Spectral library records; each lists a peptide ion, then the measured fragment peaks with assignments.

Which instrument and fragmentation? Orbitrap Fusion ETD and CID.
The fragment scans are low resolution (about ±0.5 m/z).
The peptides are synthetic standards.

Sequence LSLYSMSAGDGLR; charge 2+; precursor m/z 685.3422
- 296.21:0.12 b3-H2O
- 345.22:0.11 y3
- 449.30:0.11 a4
- 460.23:0.10 y4
- 477.27:0.09 b4
- 517.31:0.41 y5
- 518.30:0.09 y5 13C
- 546.28:0.13 b5-H2O
- 564.27:0.11 b5
- 571.42:0.12
- 572.57:0.11
- 573.43:0.13
- 576.52:0.13
- 581.89:0.11
- 582.52:0.09
- 585.45:0.28 y11++
- 588.36:0.28 y6
- 589.34:0.10 y6 13C
- 600.16:0.10
- 609.41:0.08
- 618.46:0.10
- 619.42:0.19
- 620.51:0.09
- 628.47:0.22
- 629.48:0.11
- 630.37:0.11
- 632.45:0.09
- 633.54:0.10
- 638.51:0.39
- 639.41:0.15
- 647.51:0.15
- 648.38:0.09
- 649.38:0.09
- 650.31:0.08
- 653.10:0.18
- 654.11:0.13
- 654.97:0.08
- 657.16:0.17
- 658.03:0.14
- 662.60:0.15
- 663.45:0.22
- 667.48:0.50
- 668.34:0.18
- 670.94:0.11
- 674.39:0.09
- 675.59:0.74
- 676.52:1.00 parent-H2O++
- 677.39:0.13
- 719.45:0.09
- 731.38:0.13
- 764.40:0.10 b7-H2O
- 806.37:0.25 y8
- 807.44:0.08 y8 13C
- 835.41:0.09 b8-H2O
- 853.42:0.09 b8
- 893.39:0.63 y9
- 894.43:0.24 y9 13C
- 912.48:0.09
- 946.51:0.10
- 1025.47:0.09 b10
- 1056.44:0.30 y10
- 1057.45:0.11 y10 13C
- 1075.56:0.15
- 1076.55:0.08
Reliability: almost certain, 99%

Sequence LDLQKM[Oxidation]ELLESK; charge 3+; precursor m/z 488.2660
- 183.13:0.11
- 201.14:0.15 a2
- 229.15:0.22 b2
- 234.16:0.18 y2
- 249.14:0.14
- 345.07:0.11
- 348.20:0.13
- 412.39:0.10
- 431.31:0.20
- 437.83:0.17 b7++
- 445.22:0.36
- 450.87:0.11
- 452.42:0.13
- 453.41:0.12
- 455.89:0.15
- 457.00:0.11
- 458.23:0.13
- 459.66:0.15
- 460.42:0.26
- 464.31:0.10
- 465.80:0.12
- 467.07:0.41
- 468.07:0.12
- 469.52:0.41
- 470.31:0.48 b4
- 471.31:0.32
- 472.41:0.12
- 473.88:0.19
- 476.37:1.00 y4
- 477.36:0.20 y4 13C
- 478.94:0.67
- 479.74:0.38
- 480.35:0.22
- 481.95:0.97
- 482.69:0.29
- 497.45:0.16 y8++
- 551.02:0.13 b9++
- 552.19:0.11
- 552.95:0.18
- 558.38:0.12
- 561.41:0.25 y9++
- 589.39:0.15 y5
- 592.65:0.12
- 594.48:0.11
- 599.96:0.16
- 601.11:0.19
- 608.53:0.20
- 609.48:0.41
- 615.49:0.19 b10++
- 617.82:0.99 y10++
- 618.46:0.92
- 619.52:0.14
- 624.67:0.13
- 625.40:0.11
- 627.40:0.24
- 628.46:0.12
- 631.04:0.43
- 632.11:0.27
- 639.10:0.15
- 658.56:0.14
- 666.52:0.19
- 675.53:0.84 y11++
- 676.41:0.12
- 682.68:0.15
Reliability: almost certain, 99%

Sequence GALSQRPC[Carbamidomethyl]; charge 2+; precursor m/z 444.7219
- 179.06:0.02 y1
- 197.15:0.08
- 201.18:0.03
- 214.19:0.02 a3
- 242.17:0.20 b3
- 243.19:0.02
- 276.14:0.33 y2
- 277.11:0.04
- 284.20:0.03
- 301.28:0.02
- 309.20:0.01
- 311.19:0.04 b4-H2O
- 314.92:0.02
- 324.25:0.03 y5++
- 326.23:0.04
- 329.24:0.23 b4
- 330.21:0.03
- 355.79:0.03
- 359.21:0.06
- 371.99:0.11
- 380.84:1.00 y6++
- 387.32:0.01
- 388.38:0.03
- 400.16:0.02
- 409.50:0.01
- 411.31:0.02
- 412.52:0.02
- 413.35:0.02
- 416.46:0.03
- 417.39:0.02
- 418.37:0.02
- 421.32:0.01
- 422.40:0.08
- 424.73:0.02
- 425.99:0.03
- 427.03:0.10
- 427.87:0.04
- 429.34:0.03
- 430.33:0.02
- 431.24:0.02
- 432.27:0.45 y3
- 433.24:0.11 y3 13C
- 435.66:0.66 parent-H2O++
- 436.30:0.41
- 438.39:0.07
- 439.19:0.04
- 457.26:0.14 b5
- 458.33:0.03 b5 13C
- 485.34:0.01
- 513.30:0.03
- 539.58:0.01
- 543.34:0.02
- 560.31:0.37 y4
- 561.26:0.10 y4 13C
- 596.36:0.03 b6-NH3
- 613.34:0.30 b6
- 614.31:0.09 b6 13C
- 629.35:0.02
- 630.28:0.03 y5-NH3
- 647.26:0.78 y5
- 648.28:0.23 y5 13C
- 710.40:0.02
- 760.40:0.07 y6
- 761.50:0.02 y6 13C
Reliability: almost certain, 99%

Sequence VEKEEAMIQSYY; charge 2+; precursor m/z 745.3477
- 345.22:0.09 y2
- 390.29:0.09
- 425.29:0.10
- 443.24:0.13
- 519.29:0.35
- 538.34:0.41
- 542.37:0.12
- 556.37:0.49
- 560.25:0.34 y4
- 561.29:0.11 y4 13C
- 571.31:0.10
- 589.34:0.16
- 598.38:0.11 b5-NH3
- 599.33:0.09
- 614.44:0.09
- 615.36:0.21 b5
- 616.40:0.12
- 619.30:0.10
- 624.20:0.11
- 631.54:0.09 y10++
- 632.41:0.12
- 640.62:0.13
- 645.72:0.13
- 652.40:0.14
- 653.44:0.10
- 654.71:0.22
- 655.32:0.12 y5-H2O
- 658.38:0.10 a6
- 670.38:0.18
- 673.34:0.25 y5
- 674.35:0.10 y5 13C
- 681.34:0.16
- 685.43:0.12
- 686.43:0.18 b6
- 691.49:0.10
- 700.53:0.10
- 701.46:0.11
- 702.49:0.19
- 709.34:0.16
- 710.36:0.16
- 712.72:0.16
- 713.61:0.26
- 714.53:0.21
- 716.62:0.09
- 717.62:0.36
- 723.25:0.41
- 724.04:0.28
- 726.70:0.09
- 727.42:1.00
- 728.39:0.61
- 729.51:0.09
- 730.44:0.09
- 736.11:0.94 parent-H2O++
- 736.95:0.40
- 817.36:0.31 b7
- 818.35:0.12 b7 13C
- 870.43:0.17
- 871.49:0.09
- 906.54:0.11
- 930.48:0.63 b8
- 931.50:0.26 b8 13C
- 1058.48:0.28 b9
- 1059.50:0.10 b9 13C
- 1145.47:0.13 b10
Reliability: almost certain, 99%

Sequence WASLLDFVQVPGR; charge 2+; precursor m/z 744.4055
- 258.10:0.05 b2
- 327.14:0.05 b3-H2O
- 329.25:1.00 y3
- 330.28:0.14
- 345.22:0.05 b3
- 428.30:0.52 y4
- 429.25:0.11 y4 13C
- 440.27:0.08 b4-H2O
- 458.27:0.05 b4
- 539.29:0.05 y5-NH3
- 543.39:0.06 a5
- 553.33:0.11 b5-H2O
- 556.34:0.56 y5
- 557.33:0.13 y5 13C
- 571.32:0.15 b5
- 572.38:0.06
- 609.48:0.08
- 616.11:0.07 y11++
- 655.38:0.35 y6
- 656.44:0.10 y6 13C
- 657.43:0.06
- 668.39:0.06 b6-H2O
- 686.43:0.16 b6
- 687.44:0.07 b6 13C
- 700.45:0.05
- 712.69:0.07
- 713.48:0.05
- 715.64:0.07
- 716.55:0.09
- 721.65:0.10
- 722.61:0.12
- 723.49:0.05
- 726.47:0.19
- 727.56:0.08
- 729.52:0.06
- 735.16:0.31 parent-H2O++
- 735.94:0.27
- 802.49:0.30 y7
- 803.53:0.11 y7 13C
- 815.47:0.08 b7-H2O
- 816.45:0.05
- 832.55:0.05
- 833.48:0.17 b7
- 834.46:0.09 b7 13C
- 902.53:0.05
- 914.53:0.13 b8-H2O
- 915.49:0.06
- 917.51:0.75 y8
- 918.48:0.28 y8 13C
- 932.53:0.22 b8
- 933.47:0.12 b8 13C
- 1030.56:0.40 y9
- 1031.57:0.18 y9 13C
- 1042.51:0.08 b9-H2O
- 1043.46:0.06
- 1060.54:0.35 b9
- 1061.52:0.15 b9 13C
- 1141.57:0.21 b10-H2O
- 1142.57:0.18
- 1143.62:0.12
- 1159.61:0.84 b10
- 1160.61:0.44 b10 13C
- 1230.66:0.20 y11
- 1231.64:0.11 y11 13C
Reliability: almost certain, 99%